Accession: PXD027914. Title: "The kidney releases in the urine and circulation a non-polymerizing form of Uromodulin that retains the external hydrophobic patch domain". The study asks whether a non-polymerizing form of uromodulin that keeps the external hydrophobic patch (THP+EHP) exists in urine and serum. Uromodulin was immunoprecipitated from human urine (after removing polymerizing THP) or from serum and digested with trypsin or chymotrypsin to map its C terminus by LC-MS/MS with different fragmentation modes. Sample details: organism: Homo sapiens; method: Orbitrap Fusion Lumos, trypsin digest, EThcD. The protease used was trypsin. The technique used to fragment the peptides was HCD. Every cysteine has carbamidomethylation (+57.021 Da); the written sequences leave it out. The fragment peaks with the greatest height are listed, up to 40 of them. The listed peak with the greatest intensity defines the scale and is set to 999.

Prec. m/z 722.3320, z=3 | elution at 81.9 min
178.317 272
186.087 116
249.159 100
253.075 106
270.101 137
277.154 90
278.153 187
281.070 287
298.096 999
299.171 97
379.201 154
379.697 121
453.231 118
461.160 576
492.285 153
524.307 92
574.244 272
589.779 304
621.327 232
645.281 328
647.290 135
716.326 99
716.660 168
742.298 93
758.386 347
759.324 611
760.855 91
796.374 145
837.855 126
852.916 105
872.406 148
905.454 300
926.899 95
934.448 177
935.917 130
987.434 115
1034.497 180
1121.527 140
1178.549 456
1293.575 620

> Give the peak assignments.
278.153: y2; 379.201: y3; 492.285: y4; 621.327: y5; 758.386: y6; 379.697: y6++; 905.454: y7; 453.231: y7++; 1034.497: y8; 1121.527: y9; 1178.549: y10; 589.779: y10++; 1293.575: y11; 647.290: y11++; 760.855: y13++; 796.374: y14++; 852.916: y15++; 934.448: y16++; 298.096: b2; 461.160: b3; 574.244: b4; 645.281: b5; 759.324: b6; 872.406: b7; 987.434: b8; 742.298: b6-NH3; 270.101: a2; 716.326: precursor-H2O+++; 716.660: precursor-NH3+++; 186.087: int AN; 249.159: int YL-CO; 277.154: int YL; 299.171: int LAN

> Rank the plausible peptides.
{"CHYLANIDGSEFHELTMK": "very high"}

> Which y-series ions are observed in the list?
y2, y3, y4, y5, y6, y7, y8, y9, y10, y11, y13, y14, y15 and y16.

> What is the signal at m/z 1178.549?
The annotation at m/z 1178.549 is y10, which stands for the last 10 residues (GSEFHELTMK), charge 1+.